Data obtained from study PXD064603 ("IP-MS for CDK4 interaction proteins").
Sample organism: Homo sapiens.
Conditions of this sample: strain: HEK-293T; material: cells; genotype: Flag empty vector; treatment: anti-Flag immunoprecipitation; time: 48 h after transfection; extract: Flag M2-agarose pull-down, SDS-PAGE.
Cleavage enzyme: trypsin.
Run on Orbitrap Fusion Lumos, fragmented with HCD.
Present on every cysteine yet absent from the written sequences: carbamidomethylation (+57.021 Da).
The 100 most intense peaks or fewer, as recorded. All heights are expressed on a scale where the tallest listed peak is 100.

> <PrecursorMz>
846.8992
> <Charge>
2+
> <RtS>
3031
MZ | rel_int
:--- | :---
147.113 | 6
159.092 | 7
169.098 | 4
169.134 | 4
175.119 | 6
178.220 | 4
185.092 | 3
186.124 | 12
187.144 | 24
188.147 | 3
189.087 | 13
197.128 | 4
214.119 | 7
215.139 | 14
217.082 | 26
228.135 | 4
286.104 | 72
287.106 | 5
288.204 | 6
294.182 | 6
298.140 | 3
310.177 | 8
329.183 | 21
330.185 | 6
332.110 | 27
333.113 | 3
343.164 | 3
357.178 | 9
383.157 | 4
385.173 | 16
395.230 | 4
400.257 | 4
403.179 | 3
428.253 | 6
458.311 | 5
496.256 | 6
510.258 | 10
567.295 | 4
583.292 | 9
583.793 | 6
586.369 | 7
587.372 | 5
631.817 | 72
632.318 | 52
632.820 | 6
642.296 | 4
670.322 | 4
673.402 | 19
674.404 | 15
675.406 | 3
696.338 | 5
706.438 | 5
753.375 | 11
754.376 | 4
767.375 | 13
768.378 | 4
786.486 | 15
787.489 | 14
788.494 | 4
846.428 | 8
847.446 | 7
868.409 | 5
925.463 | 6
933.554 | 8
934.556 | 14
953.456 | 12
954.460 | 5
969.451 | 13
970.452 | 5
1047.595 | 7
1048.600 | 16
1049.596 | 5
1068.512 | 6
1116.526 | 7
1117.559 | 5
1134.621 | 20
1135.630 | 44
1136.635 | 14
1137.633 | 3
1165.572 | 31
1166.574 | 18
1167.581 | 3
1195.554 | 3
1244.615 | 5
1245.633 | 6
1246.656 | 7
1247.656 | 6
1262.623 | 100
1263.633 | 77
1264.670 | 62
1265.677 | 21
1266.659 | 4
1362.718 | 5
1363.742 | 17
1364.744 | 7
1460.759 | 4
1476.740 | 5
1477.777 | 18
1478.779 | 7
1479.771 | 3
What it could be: {"SES[+27.9949]VPPVTDWAWYK": "probable, 85%"}
Modifications: formylation on S3
Formula: C80H109N17O24
Monoisotopic mass: 1691.7831 Da
Explained intensity: 44%
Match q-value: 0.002
Protein's organism: Homo sapiens
Neutral mass: 1691.784 Da
Residues the ladder does not order: S1-E2
Fragment assignments: 1262.62 is y10, 1263.63 is y10 M+1, 631.82 is y10++, 632.32 is y10++ M+1, 1165.57 is y9, 332.11 is b3, 217.08 is b2, 1166.57 is y9 M+1, 189.09 is a2, 969.45 is y7, 753.38 is y5, 510.26 is int PPVTD, 583.29 is y9++, 310.18 is y2, 159.09 is imm. W, 147.11 is y1, 632.82 is y10++ M+2, 496.26 is y3, 294.18 is int VPP, 1068.51 is y8, 583.79 is y9++ M+1, 1476.74 is y12, 970.45 is y7 M+1, 696.34 is int PPVTDW, 1244.62 is y10-H2O, 868.41 is y6, 754.38 is y5 M+1, 670.32 is int PVTDWA, 567.30 is y4, 395.23 is int PPVT, 1167.58 is y9 M+2, 333.11 is b3 M+1